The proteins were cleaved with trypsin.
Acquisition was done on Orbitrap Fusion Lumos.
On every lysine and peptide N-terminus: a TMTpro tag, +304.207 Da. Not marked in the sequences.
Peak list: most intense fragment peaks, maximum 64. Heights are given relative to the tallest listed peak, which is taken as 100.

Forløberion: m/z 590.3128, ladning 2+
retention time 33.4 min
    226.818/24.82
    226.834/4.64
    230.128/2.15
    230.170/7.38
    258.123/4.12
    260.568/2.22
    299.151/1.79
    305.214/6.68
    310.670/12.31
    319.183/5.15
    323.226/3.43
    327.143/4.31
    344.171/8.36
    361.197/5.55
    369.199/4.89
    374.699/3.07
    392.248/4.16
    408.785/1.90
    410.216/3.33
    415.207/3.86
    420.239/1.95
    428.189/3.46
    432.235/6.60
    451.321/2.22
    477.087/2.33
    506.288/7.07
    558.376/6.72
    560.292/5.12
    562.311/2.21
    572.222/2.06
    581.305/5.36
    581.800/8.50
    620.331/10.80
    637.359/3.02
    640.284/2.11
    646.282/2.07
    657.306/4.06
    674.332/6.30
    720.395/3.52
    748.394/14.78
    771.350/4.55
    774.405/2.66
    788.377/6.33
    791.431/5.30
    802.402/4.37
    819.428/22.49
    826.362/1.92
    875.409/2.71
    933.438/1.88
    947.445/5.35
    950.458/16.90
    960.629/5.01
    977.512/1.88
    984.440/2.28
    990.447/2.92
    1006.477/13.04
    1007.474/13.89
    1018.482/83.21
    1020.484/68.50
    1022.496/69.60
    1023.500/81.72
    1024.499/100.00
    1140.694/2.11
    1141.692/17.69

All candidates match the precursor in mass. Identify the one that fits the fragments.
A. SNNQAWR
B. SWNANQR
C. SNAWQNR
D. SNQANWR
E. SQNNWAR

A, namely SNNQAWR. Ion matches (b and y): 10 for A, 2 for B, 4 for C, 6 for D and 4 for E.

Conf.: 99%
Peak assignments:
* 819.428 = b5
* 748.394 = b4
* 620.331 = b3
* 581.800 = precursor-NH3^2+
* 344.171 = y2-NH3
* 506.288 = b2
* 305.214 = tag ion
* 432.235 = y3
* 788.377 = y6
* 674.332 = y5
* 361.197 = y2
* 581.305 = precursor-H2O^2+
* 791.431 = a5
* 560.292 = y4
* 771.350 = y6-NH3
* 802.402 = b5-NH3
* 392.248 = b1
* 657.306 = y5-NH3
* 415.207 = y3-NH3
* 720.395 = a4